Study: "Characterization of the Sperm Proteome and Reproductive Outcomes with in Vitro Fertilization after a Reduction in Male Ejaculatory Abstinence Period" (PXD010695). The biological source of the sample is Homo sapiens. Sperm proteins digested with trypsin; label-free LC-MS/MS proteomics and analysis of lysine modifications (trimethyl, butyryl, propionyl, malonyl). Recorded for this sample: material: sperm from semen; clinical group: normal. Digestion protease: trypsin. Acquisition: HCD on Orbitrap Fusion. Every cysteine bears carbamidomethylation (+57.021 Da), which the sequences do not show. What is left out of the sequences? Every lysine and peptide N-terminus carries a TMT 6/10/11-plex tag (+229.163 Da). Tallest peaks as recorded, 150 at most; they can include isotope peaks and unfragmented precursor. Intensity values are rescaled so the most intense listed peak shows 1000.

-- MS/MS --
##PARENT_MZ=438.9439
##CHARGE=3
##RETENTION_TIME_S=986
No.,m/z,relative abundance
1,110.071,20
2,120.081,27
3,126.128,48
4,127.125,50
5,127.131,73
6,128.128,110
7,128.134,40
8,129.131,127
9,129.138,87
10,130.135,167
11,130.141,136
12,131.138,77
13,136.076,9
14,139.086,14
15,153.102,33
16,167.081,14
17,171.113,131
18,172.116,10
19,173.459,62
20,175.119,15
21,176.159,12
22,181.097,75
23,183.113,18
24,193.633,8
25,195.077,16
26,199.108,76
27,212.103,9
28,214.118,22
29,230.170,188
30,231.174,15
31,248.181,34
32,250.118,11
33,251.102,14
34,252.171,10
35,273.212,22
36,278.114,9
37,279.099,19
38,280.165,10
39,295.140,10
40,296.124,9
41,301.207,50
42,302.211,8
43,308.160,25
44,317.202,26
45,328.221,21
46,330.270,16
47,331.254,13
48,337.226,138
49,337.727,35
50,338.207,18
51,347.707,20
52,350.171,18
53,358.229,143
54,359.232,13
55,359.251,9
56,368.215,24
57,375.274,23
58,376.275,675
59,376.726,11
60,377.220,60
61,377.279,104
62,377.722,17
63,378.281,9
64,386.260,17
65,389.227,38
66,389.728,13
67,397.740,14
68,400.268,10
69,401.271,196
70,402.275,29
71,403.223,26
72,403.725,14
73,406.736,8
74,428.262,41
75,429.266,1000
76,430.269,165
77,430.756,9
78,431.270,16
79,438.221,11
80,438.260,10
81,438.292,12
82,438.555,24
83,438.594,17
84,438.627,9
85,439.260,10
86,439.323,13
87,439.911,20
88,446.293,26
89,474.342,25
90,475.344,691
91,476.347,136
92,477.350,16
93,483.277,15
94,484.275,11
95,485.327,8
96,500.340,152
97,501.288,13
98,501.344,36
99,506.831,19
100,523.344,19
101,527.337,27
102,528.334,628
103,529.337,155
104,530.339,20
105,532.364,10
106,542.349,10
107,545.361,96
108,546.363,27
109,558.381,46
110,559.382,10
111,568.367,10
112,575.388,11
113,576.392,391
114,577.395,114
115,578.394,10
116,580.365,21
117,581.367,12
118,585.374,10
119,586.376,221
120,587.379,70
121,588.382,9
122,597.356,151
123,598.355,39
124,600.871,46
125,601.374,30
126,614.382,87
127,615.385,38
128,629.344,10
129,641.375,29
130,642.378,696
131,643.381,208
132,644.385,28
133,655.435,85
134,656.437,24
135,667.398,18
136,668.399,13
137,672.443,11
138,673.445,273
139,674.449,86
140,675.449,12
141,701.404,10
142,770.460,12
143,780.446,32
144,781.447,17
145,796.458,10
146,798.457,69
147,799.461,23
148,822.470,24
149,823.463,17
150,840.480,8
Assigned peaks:
376.275	y1 +K
475.344	y2 +V
576.392	y3 +T
673.445	y4 +P
337.226	y4++
301.207	b1 +A
358.229	b2 +G
429.266	b3 +A
528.334	b4 +V
642.378	b5 +N
840.480	b7 +PT
359.251	y1-NH3
558.381	y3-H2O
655.435	y4-H2O
328.221	y4-H2O++
770.460	y5-NH3
822.470	b7-H2O
273.212	a1
401.271	a3
500.340	a4
614.382	a5
171.113	int(AV)
181.097	int(PT-H2O)
199.108	int(PT)
212.103	int(NP)
214.118	int(VN)
230.170	whole tag
126.128	reporter ion
127.125	reporter ion
127.131	reporter ion
128.128	reporter ion
128.134	reporter ion
129.131	reporter ion
129.138	reporter ion
130.135	reporter ion
130.141	reporter ion
131.138	reporter ion
172.116	int(AV) iso1
231.174	whole tag iso1
302.211	b1 iso1
337.727	y4++ iso1
359.232	b2 iso1
377.279	y1 iso1
378.281	y1 iso2
402.275	a3 iso1
430.269	b3 iso1
431.270	b3 iso2
476.347	y2 iso1
477.350	y2 iso2
501.344	a4 iso1
529.337	b4 iso1
530.339	b4 iso2
559.382	y3-H2O iso1
577.395	y3 iso1
578.394	y3 iso2
615.385	a5 iso1
643.381	b5 iso1
644.385	b5 iso2
656.437	y4-H2O iso1
674.449	y4 iso1
675.449	y4 iso2
Suggested sequence: AGAVNPTVK
ID confidence: almost certain, 99%
Other possibilities: -
Modified residues: only the fixed ones; Precursor mass error: +2.0 ppm; Explained intensity: 79%; Backbone bonds with an ion: 8 of 8; Organism: Homo sapiens; Residues whose order the peaks leave open: none